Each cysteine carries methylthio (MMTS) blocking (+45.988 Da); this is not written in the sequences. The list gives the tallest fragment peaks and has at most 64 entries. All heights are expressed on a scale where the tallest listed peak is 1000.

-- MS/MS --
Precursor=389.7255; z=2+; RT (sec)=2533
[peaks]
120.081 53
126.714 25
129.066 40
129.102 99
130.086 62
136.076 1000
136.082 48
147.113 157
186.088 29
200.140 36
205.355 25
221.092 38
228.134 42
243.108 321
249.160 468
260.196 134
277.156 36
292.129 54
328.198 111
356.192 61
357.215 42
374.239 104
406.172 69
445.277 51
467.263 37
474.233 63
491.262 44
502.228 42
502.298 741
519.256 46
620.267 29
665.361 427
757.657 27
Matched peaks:
m/z 129.07: int. GA
m/z 129.10: y1-H2O
m/z 130.09: y1-NH3
m/z 136.08: imm Y
m/z 147.11: y1
m/z 186.09: int. AN
m/z 200.14: int. NL-CO
m/z 221.09: int. YG
m/z 228.13: int. NL
m/z 243.11: int. GAN
m/z 249.16: a2
m/z 260.20: y2
m/z 277.16: b2
m/z 292.13: int. YGA
m/z 356.19: int. GANL
m/z 357.22: y3-NH3
m/z 374.24: y3
m/z 406.17: int. YGAN
m/z 445.28: y4
m/z 491.26: a5
m/z 502.23: b5-NH3
m/z 502.30: y5
m/z 519.26: b5
m/z 665.36: y6
Top candidate: LYGANLK - 99%
Calculated monoisotopic mass: 777.4385 Da
Mass error: -2.6 ppm
Bonds covered: 6 of 6
Measured neutral mass: 777.436 Da
Residues whose order the peaks leave open: none

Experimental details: Species sampled: Marchantia polymorpha. Digested with trypsin. Measured on Orbitrap Exploris 480 (HCD).